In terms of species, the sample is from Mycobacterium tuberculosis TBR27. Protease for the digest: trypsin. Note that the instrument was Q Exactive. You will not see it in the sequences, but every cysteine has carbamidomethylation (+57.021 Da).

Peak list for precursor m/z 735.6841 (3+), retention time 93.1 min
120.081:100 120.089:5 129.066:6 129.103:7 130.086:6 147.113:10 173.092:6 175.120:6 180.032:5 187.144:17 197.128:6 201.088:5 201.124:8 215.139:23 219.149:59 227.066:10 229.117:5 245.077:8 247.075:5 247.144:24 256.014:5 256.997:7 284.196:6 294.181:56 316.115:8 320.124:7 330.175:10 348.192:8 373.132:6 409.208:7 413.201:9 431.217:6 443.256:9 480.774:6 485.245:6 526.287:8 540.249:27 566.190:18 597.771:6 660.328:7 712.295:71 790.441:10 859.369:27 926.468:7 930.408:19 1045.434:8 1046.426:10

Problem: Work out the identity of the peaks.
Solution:
imm(F) 120.081
internal GA 129.066
y1-H2O 129.103
y1-NH3 130.086
y1 147.113
internal AE-CO 173.092
internal TL-CO 187.144
internal TL-H2O 197.128
internal AE 201.088
internal VT 201.124
internal TL 215.139
a2 219.149
internal ED-H2O 227.066
internal DI 229.117
internal ED 245.077
internal DM 247.075
b2 247.144
internal ILG 284.196
y2 294.181
internal AED 316.115
internal FGD 320.124
b3 348.192
internal GAED 373.132
y3 409.208
internal TLTD 431.217
internal LTDI 443.256
y4 540.249
y6 712.295
b7 790.441
y7 859.369
y8 930.408
y9 1045.434
y9 13C 1046.426

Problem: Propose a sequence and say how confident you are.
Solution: FVTLTDILGAEDAFGDMDFK
Chance of being right: 99%

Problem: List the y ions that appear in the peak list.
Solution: y1, y2, y3, y4, y6, y7, y8 and y9.